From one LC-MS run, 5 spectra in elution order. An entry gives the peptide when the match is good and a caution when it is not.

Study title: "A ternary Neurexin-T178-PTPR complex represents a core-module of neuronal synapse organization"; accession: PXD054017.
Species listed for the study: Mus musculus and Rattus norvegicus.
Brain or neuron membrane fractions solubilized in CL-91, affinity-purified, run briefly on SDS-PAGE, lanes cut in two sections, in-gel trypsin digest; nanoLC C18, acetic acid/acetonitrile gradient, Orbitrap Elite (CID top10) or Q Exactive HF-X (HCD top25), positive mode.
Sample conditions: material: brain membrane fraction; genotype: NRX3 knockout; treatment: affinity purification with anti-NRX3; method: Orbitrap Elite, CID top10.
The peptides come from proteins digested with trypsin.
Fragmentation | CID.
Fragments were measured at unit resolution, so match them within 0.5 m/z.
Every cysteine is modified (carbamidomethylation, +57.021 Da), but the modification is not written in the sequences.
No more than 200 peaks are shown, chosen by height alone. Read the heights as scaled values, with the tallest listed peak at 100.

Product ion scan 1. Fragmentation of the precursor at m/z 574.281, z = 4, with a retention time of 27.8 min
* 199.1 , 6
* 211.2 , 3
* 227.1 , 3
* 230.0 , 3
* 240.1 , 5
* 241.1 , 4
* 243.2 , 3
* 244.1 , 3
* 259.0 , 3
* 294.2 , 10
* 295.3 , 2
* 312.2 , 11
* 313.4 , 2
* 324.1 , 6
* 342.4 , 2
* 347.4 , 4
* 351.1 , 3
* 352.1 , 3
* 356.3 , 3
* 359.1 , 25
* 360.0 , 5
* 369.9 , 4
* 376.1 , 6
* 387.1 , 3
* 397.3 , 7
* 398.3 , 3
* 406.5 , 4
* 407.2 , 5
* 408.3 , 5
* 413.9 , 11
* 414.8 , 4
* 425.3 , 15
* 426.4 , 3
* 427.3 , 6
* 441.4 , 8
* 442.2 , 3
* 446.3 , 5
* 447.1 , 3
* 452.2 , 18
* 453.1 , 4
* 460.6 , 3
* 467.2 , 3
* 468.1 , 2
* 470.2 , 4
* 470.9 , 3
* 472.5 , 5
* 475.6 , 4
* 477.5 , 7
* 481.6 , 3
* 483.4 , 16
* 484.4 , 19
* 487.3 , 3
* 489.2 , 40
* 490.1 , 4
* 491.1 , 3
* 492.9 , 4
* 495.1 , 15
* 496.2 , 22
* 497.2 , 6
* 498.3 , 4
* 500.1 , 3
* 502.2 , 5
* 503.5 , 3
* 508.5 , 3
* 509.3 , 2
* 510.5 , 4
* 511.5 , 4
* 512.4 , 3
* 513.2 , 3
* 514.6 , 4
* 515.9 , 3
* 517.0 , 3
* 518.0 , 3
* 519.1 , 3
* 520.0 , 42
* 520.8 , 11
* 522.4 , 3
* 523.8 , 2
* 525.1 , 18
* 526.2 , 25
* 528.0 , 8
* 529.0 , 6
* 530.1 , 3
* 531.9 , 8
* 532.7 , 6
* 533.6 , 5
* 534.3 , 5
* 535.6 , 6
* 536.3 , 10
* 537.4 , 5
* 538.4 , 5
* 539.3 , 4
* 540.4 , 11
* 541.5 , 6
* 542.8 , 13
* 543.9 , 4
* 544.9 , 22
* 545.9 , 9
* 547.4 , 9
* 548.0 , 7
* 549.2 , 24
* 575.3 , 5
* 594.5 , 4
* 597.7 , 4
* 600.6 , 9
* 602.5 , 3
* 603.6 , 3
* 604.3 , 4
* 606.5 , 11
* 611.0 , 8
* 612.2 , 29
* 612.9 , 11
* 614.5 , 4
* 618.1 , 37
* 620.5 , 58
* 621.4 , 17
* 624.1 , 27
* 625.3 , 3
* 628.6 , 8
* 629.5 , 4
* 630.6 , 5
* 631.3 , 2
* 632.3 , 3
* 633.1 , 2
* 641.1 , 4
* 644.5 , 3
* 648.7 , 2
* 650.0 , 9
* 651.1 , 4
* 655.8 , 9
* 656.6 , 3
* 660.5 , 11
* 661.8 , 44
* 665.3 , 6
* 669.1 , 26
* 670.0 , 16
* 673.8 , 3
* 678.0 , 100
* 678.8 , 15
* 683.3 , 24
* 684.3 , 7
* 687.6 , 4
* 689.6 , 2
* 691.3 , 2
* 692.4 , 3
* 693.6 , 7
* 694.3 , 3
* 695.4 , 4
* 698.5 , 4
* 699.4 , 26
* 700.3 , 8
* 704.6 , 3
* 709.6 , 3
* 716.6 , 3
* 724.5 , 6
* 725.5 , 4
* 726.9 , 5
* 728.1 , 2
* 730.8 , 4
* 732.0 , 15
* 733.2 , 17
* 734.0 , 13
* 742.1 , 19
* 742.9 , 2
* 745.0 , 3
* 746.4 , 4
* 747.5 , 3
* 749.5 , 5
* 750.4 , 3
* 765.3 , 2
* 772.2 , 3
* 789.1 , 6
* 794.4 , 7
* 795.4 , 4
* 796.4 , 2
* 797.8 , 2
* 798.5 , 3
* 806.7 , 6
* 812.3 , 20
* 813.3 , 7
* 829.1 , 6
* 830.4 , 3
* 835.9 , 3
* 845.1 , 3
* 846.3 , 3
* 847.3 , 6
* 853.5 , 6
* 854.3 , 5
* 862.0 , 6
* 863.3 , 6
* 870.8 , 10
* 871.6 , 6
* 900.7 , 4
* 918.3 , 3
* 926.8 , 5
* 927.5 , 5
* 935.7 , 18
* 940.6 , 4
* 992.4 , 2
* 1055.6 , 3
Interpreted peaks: 359.1 y3 +PSR, 496.2 y4 +H, 484.4 y8++, 520.0 y9++ +A, 620.5 y11++ +NS, 678.0 y12++ +N(+0.98), 742.1 y13++ +Q, 495.1 y13+++, 870.8 y15++ +EE, 935.7 y16++ +E, 661.8 y17+++ +I, 199.1 b2 +TP, 312.2 b3 +I, 425.3 b4 +I, 683.3 b6 +EE, 812.3 b7 +E, 294.2 b3-H2O, 536.3 b5-H2O, 360.0 y3 isotope, 426.4 b4 isotope, 497.2 y4 isotope, 684.3 b6 isotope, 813.3 b7 isotope
Sequence: TPIIEEEQN(+0.98)NSANTQKHPSR
Confidence in the match: 0.55
Next best: TPIIEEEQNN(+0.98)SANTQKHPSR (0.35); TPIIEEEQNNSAN(+0.98)TQKHPSR (0.05)
The fragments leave the site open.
Neutral mass: 2293.095 Da

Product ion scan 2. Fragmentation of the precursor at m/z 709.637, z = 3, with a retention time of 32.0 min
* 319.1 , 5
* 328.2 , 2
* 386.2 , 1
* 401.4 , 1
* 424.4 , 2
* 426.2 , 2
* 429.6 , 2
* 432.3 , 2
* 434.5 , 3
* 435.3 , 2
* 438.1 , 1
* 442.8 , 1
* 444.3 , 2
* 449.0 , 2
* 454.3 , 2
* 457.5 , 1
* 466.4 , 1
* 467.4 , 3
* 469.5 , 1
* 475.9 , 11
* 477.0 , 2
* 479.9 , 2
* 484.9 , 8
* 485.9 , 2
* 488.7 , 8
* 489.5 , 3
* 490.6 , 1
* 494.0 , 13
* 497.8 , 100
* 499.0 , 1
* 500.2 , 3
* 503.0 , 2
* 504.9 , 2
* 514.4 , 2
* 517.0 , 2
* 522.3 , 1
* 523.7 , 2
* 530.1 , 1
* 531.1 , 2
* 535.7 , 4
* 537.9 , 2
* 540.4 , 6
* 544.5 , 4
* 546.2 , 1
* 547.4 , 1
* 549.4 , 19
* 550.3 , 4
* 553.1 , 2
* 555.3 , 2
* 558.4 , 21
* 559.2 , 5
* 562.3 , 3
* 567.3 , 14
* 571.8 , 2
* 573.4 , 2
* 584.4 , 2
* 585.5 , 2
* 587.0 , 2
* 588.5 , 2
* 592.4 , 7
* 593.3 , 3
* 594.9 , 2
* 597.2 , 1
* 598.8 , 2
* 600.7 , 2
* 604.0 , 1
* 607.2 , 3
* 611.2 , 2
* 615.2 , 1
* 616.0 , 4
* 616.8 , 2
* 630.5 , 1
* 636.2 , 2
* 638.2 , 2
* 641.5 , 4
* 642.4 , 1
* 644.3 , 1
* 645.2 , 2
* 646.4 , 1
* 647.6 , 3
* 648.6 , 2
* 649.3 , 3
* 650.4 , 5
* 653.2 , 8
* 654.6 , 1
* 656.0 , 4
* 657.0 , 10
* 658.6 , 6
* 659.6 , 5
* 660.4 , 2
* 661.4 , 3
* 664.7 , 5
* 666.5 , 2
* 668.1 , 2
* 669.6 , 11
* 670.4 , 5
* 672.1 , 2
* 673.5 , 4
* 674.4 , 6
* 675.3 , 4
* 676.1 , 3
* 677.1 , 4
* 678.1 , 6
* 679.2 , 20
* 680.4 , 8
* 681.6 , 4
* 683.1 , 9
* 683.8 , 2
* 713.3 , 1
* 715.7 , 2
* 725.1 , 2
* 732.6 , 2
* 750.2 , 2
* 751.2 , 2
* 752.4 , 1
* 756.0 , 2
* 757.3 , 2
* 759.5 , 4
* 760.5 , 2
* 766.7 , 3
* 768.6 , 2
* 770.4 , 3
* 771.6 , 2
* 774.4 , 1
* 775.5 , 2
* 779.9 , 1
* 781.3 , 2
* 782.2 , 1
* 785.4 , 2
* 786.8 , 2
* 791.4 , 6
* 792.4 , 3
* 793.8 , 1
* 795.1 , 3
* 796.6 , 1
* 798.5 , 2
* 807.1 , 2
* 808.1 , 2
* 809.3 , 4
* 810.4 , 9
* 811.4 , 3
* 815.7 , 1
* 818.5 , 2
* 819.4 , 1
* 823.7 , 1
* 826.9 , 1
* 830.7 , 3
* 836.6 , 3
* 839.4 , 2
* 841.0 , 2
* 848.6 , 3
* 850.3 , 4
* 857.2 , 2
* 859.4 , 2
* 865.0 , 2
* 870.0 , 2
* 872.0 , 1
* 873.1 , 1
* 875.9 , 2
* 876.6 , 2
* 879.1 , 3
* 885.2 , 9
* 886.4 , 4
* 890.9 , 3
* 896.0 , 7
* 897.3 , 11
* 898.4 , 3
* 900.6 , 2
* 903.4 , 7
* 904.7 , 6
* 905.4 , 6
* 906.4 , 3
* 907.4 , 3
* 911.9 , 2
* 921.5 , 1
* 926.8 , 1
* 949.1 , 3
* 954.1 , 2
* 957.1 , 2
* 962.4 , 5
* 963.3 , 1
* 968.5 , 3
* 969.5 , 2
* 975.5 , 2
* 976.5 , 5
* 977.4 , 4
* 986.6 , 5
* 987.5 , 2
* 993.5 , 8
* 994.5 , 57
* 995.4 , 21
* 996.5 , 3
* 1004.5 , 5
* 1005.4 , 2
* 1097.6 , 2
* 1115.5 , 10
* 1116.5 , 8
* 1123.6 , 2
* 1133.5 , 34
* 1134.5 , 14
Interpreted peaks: 319.1 y3 +N(+0.98)GK, 679.2 y6 +SCI, 810.4 y7 +M, 897.3 y8 +S, 994.5 y9 +P, 497.8 y9++, 444.3 b4, 903.4 b8, 1004.5 b9 +T, 1133.5 b10 +E, 567.3 b10++, 488.7 y9-H2O++, 494.0 b9-H2O++, 1115.5 b10-H2O, 558.4 b10-H2O++, 680.4 y6 isotope, 811.4 y7 isotope, 898.4 y8 isotope, 995.4 y9 isotope, 1005.4 b9 isotope, 1116.5 b10-H2O isotope, 1134.5 b10 isotope
Sequence: ETGRENTDTEPSMSCIN(+0.98)GK
Confidence in the match: 0.95
Cleavages seen: 8 of 18
Taxon: Mus musculus
Neutral mass: 2125.889 Da

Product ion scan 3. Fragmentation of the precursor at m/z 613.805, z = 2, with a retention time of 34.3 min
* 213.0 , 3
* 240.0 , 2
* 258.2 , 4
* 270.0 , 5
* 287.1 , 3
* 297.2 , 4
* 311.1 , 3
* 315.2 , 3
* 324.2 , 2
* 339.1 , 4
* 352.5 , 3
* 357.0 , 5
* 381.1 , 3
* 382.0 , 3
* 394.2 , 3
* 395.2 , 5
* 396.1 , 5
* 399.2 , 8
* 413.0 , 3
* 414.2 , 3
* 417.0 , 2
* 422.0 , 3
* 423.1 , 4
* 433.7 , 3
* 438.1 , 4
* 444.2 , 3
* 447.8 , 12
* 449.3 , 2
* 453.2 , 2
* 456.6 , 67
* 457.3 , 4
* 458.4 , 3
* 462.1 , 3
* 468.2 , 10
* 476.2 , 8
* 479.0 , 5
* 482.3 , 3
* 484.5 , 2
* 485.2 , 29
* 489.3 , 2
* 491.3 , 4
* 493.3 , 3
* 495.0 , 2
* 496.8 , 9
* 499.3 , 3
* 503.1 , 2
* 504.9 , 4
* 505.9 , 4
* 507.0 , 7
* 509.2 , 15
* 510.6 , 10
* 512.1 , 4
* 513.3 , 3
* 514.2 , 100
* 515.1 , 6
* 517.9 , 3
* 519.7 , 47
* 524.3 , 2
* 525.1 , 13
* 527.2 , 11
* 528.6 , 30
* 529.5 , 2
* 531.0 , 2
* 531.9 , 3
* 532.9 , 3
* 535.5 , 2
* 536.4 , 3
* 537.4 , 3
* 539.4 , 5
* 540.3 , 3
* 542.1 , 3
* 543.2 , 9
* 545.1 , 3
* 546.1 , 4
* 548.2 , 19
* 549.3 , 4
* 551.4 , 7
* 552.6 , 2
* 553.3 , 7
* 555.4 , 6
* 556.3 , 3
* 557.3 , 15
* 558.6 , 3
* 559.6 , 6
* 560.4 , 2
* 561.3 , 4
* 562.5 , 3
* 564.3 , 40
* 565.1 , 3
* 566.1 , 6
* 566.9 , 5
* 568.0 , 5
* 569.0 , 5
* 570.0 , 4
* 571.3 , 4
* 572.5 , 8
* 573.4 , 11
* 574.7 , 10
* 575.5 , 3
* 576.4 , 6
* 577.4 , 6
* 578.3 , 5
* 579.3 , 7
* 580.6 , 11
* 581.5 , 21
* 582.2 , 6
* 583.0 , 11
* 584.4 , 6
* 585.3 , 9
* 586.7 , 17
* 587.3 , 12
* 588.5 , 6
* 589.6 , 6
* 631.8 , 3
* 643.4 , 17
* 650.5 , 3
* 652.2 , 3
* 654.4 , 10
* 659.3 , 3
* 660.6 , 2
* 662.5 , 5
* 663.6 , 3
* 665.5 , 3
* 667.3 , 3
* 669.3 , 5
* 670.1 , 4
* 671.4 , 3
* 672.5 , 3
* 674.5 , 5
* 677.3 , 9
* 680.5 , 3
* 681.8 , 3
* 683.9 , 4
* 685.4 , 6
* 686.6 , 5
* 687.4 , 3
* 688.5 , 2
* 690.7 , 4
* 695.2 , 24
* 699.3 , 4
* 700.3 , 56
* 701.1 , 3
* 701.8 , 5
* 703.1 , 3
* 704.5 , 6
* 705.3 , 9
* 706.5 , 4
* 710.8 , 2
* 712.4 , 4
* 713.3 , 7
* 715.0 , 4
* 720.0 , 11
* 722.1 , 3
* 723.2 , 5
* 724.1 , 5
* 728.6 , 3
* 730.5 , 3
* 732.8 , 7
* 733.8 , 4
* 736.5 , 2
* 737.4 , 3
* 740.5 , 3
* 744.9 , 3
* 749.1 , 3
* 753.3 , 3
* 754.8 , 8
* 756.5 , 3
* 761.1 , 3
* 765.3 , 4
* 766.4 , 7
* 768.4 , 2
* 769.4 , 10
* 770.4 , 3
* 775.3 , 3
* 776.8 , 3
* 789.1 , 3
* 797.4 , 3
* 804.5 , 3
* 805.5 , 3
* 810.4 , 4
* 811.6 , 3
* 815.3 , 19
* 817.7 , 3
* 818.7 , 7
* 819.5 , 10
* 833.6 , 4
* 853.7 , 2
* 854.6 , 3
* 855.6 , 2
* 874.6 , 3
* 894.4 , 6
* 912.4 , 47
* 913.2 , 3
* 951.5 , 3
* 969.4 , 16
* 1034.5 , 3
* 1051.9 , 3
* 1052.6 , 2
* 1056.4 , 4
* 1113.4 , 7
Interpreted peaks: 514.2 y4, 643.4 y5 +E, 700.3 y6 +G, 815.3 y7 +D, 912.4 y8 +P, 456.6 y8++, 969.4 y9 +G, 485.2 y9++, 1056.4 y10 +S, 528.6 y10++, 557.3 y11++ +G, 315.2 b4, 527.2 b6 +PD, 713.3 b8 +GE, 810.4 b9 +P, 447.8 y8-H2O++, 476.2 y9-H2O++, 519.7 y10-H2O++, 548.2 y11-H2O++, 509.2 b6-H2O, 695.2 b8-H2O, 287.1 a4, 515.1 y4 isotope, 913.2 y8 isotope
Sequence: LGSGPDGEPT(+27.99)IR
Confidence in the match: 0.85
Cleavages seen: 9 of 11
Taxon: Mus musculus
Neutral mass: 1225.595 Da

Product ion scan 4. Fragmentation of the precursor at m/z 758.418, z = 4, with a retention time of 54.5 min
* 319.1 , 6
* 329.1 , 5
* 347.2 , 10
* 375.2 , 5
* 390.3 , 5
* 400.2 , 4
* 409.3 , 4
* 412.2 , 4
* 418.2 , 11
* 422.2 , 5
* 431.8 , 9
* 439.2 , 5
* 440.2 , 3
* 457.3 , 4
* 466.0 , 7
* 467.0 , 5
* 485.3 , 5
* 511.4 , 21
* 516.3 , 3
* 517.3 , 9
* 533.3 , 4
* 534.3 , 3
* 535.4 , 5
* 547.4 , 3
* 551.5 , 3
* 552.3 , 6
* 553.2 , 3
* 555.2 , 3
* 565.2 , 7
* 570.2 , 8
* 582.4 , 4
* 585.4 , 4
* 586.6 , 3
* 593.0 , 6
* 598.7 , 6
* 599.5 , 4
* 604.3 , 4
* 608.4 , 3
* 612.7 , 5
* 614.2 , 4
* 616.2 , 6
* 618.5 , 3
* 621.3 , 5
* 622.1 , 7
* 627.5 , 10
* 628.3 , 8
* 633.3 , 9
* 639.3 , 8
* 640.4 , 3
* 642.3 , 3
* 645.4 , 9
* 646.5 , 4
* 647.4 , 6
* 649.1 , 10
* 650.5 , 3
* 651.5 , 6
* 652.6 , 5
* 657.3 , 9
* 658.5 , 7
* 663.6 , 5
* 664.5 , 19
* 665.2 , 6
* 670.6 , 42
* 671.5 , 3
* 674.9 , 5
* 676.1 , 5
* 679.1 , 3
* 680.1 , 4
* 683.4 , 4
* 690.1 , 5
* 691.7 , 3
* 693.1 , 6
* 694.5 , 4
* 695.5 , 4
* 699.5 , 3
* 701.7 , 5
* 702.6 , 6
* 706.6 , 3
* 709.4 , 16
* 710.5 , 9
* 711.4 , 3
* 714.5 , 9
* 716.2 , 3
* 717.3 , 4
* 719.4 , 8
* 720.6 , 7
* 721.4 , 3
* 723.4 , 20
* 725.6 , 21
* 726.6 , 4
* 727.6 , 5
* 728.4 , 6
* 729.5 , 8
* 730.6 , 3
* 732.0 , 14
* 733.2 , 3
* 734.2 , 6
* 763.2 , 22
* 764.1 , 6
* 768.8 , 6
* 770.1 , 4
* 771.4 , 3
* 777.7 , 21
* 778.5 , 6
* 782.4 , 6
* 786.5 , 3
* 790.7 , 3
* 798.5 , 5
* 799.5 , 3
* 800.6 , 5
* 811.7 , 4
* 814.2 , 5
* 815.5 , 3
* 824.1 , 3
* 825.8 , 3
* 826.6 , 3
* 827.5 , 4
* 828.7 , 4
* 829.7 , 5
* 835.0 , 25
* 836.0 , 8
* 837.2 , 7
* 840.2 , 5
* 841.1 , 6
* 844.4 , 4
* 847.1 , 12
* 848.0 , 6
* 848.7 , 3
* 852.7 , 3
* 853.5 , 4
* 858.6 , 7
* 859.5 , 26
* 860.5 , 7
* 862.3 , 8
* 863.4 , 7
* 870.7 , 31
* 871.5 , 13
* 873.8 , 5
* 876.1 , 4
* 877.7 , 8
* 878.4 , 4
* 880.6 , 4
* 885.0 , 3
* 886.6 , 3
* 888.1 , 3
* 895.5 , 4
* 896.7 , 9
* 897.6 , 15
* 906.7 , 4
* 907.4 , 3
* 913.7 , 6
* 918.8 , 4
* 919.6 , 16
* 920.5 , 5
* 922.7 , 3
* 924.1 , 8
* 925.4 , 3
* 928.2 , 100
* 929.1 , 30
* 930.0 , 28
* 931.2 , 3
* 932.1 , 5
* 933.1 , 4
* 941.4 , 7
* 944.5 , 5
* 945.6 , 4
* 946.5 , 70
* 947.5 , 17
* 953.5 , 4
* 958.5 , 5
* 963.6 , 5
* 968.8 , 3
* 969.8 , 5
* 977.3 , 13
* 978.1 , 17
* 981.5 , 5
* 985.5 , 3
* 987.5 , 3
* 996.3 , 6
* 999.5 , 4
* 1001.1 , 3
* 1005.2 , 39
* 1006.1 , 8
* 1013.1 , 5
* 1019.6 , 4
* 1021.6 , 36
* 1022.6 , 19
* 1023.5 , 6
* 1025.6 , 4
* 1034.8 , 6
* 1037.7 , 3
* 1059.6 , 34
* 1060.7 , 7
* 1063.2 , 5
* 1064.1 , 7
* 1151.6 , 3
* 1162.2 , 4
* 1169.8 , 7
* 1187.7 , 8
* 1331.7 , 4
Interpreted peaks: 400.2 y4, 709.4 y7 +PVL, 1021.6 y10 +PSQ, 511.4 y10++, 431.8 b7++, 763.2 b13++, 847.1 b15++ +PA, 897.6 b16++ +T, 1005.2 b18++ +SQ(+0.98), 1059.6 a9, 710.5 y7 isotope, 1022.6 y10 isotope
Sequence: RGDHPWIPKPVQIPATSQ(+0.98)PSQPVLGVPK
Confidence in the match: 0.45
Next best: RGDHPWIPKPVQ(+0.98)IPATSQPSQPVLGVPK (0.25); RGDHPWIPKPVQIPATSQPSQ(+0.98)PVLGVPK (0.10); RGDHPWIPKPVQIPATSQPSQPVLGVPK as its M+1 isotope (0.05)
Taxon: Mus musculus
Neutral mass: 3029.643 Da

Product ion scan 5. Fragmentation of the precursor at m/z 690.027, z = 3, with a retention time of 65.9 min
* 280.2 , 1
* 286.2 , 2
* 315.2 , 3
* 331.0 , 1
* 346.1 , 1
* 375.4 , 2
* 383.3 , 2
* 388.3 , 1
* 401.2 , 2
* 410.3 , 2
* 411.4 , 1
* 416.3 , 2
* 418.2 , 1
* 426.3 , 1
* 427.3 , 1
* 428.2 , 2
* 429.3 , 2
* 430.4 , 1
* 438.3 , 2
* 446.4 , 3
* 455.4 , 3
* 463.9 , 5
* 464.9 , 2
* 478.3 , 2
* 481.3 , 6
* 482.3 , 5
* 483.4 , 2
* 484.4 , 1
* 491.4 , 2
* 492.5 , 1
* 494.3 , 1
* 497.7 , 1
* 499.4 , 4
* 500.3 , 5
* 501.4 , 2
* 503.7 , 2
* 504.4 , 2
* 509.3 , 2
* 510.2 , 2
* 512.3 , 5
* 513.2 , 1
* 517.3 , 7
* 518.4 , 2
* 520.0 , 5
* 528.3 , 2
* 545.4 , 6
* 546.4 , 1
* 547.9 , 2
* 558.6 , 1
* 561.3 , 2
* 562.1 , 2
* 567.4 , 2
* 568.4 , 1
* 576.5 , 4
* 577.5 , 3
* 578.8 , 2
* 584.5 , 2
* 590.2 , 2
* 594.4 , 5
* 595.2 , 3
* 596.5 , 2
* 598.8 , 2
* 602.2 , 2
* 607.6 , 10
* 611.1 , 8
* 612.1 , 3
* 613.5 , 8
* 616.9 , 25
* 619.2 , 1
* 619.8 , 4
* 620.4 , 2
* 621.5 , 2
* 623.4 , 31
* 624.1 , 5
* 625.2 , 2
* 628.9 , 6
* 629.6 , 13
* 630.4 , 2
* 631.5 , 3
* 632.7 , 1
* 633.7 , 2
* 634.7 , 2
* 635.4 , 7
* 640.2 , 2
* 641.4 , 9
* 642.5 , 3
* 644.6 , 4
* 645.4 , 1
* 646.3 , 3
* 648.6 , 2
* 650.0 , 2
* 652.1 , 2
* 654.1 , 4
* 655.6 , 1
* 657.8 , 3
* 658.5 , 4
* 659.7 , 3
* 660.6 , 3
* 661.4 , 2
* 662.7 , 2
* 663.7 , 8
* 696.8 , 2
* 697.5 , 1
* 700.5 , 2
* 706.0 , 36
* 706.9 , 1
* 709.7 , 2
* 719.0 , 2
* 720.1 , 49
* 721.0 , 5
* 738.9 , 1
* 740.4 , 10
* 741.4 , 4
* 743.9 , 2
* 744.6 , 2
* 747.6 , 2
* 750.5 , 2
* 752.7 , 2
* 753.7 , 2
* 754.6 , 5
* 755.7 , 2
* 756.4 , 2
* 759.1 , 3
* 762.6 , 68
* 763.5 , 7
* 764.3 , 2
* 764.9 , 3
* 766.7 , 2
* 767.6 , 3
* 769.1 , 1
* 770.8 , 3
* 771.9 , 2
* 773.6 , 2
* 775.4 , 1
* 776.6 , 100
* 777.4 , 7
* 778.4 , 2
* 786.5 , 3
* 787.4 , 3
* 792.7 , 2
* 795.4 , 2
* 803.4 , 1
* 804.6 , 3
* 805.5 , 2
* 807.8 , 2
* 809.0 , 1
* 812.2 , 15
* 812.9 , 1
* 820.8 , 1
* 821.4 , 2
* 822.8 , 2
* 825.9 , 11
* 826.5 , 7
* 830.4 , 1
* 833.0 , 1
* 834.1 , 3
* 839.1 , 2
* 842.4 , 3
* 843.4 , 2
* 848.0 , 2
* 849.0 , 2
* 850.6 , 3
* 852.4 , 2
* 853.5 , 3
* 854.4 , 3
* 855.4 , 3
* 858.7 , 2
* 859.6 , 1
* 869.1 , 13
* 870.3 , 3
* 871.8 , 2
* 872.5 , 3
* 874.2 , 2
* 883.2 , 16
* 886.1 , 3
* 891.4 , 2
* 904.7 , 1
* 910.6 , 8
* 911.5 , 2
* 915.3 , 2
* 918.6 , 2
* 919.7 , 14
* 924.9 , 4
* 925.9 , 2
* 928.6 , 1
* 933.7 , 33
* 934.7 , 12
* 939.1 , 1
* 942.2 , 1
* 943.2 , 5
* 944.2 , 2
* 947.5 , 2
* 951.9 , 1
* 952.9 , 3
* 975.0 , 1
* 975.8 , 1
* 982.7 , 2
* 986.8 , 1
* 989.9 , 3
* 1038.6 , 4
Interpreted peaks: 512.3 y4, 641.4 y5 +E, 740.4 y6 +V, 853.5 y7 +I, 910.6 y8 +G, 1038.6 y10 +GA, 706.0 y14++, 762.6 y15++ +L, 812.2 y16++ +V, 869.1 y17++ +N, 933.7 y18++ +T(+27.99), 616.9 y18-H2O+++, 513.2 y4 isotope, 642.5 y5 isotope, 741.4 y6 isotope, 911.5 y8 isotope
Sequence: TTT(+27.99)NVLGDSLGAGIVEHLSR
Confidence in the match: 0.20
Next best: T(+27.99)TTNVLGDSLGAGIVEHLSR (0.20); TT(+27.99)TNVLGDSLGAGIVEHLSR (0.20); (+27.99)-TTTNVLGDSLGAGIVEHLSR (0.15)
The fragments leave the site open.
Neutral mass: 2067.059 Da